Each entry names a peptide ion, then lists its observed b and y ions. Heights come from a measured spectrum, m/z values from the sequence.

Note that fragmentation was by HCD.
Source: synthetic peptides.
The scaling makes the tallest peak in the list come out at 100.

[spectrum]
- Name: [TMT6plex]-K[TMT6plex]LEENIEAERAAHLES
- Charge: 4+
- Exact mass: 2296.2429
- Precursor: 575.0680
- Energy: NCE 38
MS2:
106.050  7.00 y1
235.092  2.00 y2
294.218  4.00 b1(2+)
350.760  4.00 b2(2+)
415.281  9.00 b3(2+)
479.802  12.00 b4(2+)
536.824  32.01 b5(2+)
557.654  16.00 b10(3+)
581.333  15.00 b11(3+)
593.366  13.00 b6(2+)
605.012  74.02 b12(3+)
650.698  100.00 b13(3+)
657.887  13.00 b7(2+)
688.393  3.00 b14(3+)
693.406  4.00 b8(2+)
757.927  3.00 b9(2+)
871.496  2.00 b11(2+)
907.015  7.00 b12(2+)
975.544  2.00 b13(2+)
983.490  1.00 y9

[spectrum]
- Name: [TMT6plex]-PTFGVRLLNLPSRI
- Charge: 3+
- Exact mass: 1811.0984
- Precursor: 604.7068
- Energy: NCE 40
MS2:
132.102  5.55 y1
428.271  11.11 b2
444.269  38.89 b6(2+)
472.288  61.13 y4
500.811  5.55 b7(2+)
557.353  16.66 b8(2+)
575.339  22.22 b3
585.372  22.22 y5
614.374  100.00 b9(2+)
632.361  66.65 b4
670.916  44.43 b10(2+)
692.925  11.11 y12(2+)
699.415  55.57 y6
719.443  5.55 b11(2+)
731.429  22.22 b5
743.449  5.55 y13(2+)
762.959  44.43 b12(2+)
812.499  44.43 y7
925.583  16.66 y8

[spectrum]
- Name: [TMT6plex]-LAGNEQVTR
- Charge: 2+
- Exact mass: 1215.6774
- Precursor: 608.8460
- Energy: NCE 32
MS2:
175.119  100.00 y1
343.254  60.01 b1
414.291  39.99 b2
503.294  39.99 y4
585.356  20.00 b4
714.398  60.01 b5
803.401  39.99 y7
842.457  60.01 b6
874.438  100.00 y8
941.525  39.99 b7
1042.573  39.99 b8

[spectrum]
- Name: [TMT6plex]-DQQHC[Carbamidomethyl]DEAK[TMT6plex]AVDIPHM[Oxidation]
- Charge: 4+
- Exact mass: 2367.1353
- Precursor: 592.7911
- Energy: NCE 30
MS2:
166.053  15.00 y1
257.128  4.00 y4(2+)
303.112  12.00 y2
345.197  11.00 b1
369.690  14.00 b4(2+)
400.165  23.00 y3
449.706  10.00 b5(2+)
473.256  4.00 b2
507.219  15.00 b6(2+)
513.249  6.00 y4
524.261  16.00 b9(3+)
544.264  6.00 y12(3+)
547.940  20.00 b10(3+)
571.740  6.00 b7(2+)
578.323  3.00 y8(2+)
580.963  15.00 b11(3+)
589.950  4.00 y13(3+)
601.314  26.00 b3
607.259  4.00 b8(2+)
613.842  3.00 y9(2+)
619.305  100.00 b12(3+)
657.000  28.00 b13(3+)
678.363  3.00 y10(2+)
689.351  3.00 b14(3+)
735.037  2.00 b15(3+)
735.877  5.00 y11(2+)
738.373  7.00 b4
815.892  6.00 y12(2+)
984.996  4.00 b13(2+)

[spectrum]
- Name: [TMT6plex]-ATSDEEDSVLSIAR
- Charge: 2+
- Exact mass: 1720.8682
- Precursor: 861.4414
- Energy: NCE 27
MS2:
175.119  32.01 y1
301.207  37.99 b1
402.255  23.00 b2
446.272  5.00 y4
489.287  8.00 b3
559.356  6.00 y5
604.314  70.02 b4
733.357  18.99 b5
745.457  100.00 y7
977.426  79.98 b7
989.526  13.00 y9
1064.458  11.00 b8
1118.569  42.99 y10
1163.526  11.00 b9
1276.611  10.00 b10
1320.628  17.00 y12
1363.643  7.00 b11
1421.675  12.00 y13